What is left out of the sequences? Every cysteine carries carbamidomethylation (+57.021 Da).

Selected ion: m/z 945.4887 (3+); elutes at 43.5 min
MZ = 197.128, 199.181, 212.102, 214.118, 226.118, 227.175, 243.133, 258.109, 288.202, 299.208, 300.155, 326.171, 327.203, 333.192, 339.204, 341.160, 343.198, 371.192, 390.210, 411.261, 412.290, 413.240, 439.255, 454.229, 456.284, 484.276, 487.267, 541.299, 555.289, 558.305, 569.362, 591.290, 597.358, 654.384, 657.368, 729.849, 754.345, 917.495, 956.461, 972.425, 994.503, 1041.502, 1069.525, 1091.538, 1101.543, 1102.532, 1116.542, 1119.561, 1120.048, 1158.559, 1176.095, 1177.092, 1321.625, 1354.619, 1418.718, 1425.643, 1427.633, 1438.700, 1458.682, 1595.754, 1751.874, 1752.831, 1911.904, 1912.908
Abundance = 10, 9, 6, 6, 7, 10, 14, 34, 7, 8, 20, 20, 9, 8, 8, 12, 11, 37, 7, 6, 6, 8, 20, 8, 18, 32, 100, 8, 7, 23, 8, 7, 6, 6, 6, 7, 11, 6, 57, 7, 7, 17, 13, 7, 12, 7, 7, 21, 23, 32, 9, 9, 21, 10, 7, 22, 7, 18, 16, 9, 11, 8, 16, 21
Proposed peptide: AGELLLGVGIPVEQHYGPMSEVAPGWK
Est. probability: 99%
Chemical formula: C130H200N32O37S
Precursor error: -1.1 ppm
Bond coverage: 16 of 26
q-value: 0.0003
Residues whose order the peaks leave open: A1-E3, G9-I10, P11-Q14, P18-E21, W26-K27
Labelled peaks:
internal PV 197.13
internal LL-CO 199.18
internal GVG 214.12
internal APG 226.12
internal LL 227.18
internal EL 243.13
b3 258.11
internal GEL 300.16
internal PVE 326.17
internal LGVG 327.20
y2 333.19
internal PGW 341.16
a4 343.20
b4 371.19
y3 390.21
internal GELL 413.24
internal IPVE 439.26
internal PVEQ 454.23
a5 456.28
b5 484.28
y4 487.27
y5 558.31
a6 569.36
internal PVEQH 591.29
b6 597.36
b7 654.38
y6 657.37
y13²⁺ 729.85
y17²⁺ 956.46
y19²⁺ 1041.50
y10 1101.54
y21²⁺ 1119.56
y11 1158.56
y22²⁺ 1176.10
y12 1321.63
y13 1458.68
y17 1911.90
y17 isotope 1912.91

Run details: Digestion: trypsin. Acquisition details: instrument Q Exactive, fragmentation HCD.